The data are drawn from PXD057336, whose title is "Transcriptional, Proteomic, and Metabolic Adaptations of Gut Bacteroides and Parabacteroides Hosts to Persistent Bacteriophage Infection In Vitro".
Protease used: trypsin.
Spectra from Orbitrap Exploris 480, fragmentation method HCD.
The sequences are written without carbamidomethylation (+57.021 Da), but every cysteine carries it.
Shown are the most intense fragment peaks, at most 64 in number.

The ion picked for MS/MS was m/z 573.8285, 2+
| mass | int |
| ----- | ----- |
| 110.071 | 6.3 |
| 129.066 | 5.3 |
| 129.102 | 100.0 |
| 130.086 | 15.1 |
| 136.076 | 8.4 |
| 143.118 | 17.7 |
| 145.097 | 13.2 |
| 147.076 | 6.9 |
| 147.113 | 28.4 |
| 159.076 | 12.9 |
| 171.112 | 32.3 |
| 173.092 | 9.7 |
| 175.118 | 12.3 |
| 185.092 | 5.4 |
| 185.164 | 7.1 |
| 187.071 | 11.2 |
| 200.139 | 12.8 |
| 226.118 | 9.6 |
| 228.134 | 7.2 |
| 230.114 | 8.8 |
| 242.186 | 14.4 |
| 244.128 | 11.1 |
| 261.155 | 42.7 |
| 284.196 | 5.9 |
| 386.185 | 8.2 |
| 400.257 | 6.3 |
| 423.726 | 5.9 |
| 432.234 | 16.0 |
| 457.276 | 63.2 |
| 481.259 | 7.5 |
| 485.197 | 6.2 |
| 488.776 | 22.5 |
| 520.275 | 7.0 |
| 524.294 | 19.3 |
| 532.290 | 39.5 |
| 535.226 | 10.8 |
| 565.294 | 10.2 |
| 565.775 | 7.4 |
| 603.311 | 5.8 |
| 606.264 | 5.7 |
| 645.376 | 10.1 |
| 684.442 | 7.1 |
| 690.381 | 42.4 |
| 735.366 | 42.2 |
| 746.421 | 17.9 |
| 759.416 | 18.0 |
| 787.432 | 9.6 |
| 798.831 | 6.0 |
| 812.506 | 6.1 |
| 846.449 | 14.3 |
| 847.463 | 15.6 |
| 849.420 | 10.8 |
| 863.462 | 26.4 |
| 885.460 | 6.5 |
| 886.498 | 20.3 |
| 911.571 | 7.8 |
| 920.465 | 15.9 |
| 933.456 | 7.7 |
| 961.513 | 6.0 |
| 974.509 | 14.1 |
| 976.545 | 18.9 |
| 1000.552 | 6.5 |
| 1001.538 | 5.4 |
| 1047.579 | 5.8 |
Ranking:
1. VALKYDPVNK (0.99)
Elemental formula: C53H87N13O15
Calculated mass: 1145.6445 Da
Share of listed intensity explained: 58%
Protein: Small ribosomal subunit protein uS8 (rpsH, A0A139L2R7)
Protein's organism: Bacteroides intestinalis
Neutral mass: 1145.642 Da
Fragment assignments:
| m/z | ion |
|---|---|
| 129.102 | y1-H2O |
| 130.086 | y1-NH3 |
| 136.076 | imm(Y) |
| 143.118 | a2 |
| 147.113 | y1 |
| 171.112 | b2 |
| 242.186 | int(LK) |
| 244.128 | y2-NH3 |
| 261.155 | y2 |
| 284.196 | b3 |
| 432.234 | y7²⁺ |
| 457.276 | y4 |
| 488.776 | y8²⁺ |
| 520.275 | int(LKYD) |
| 524.294 | y9²⁺ |
| 690.381 | b6 |
| 735.366 | y6 |
| 787.432 | b7 |
| 863.462 | y7 |
| 886.498 | b8 |
| 976.545 | y8 |
| 1000.552 | b9 |
| 1047.579 | y9 |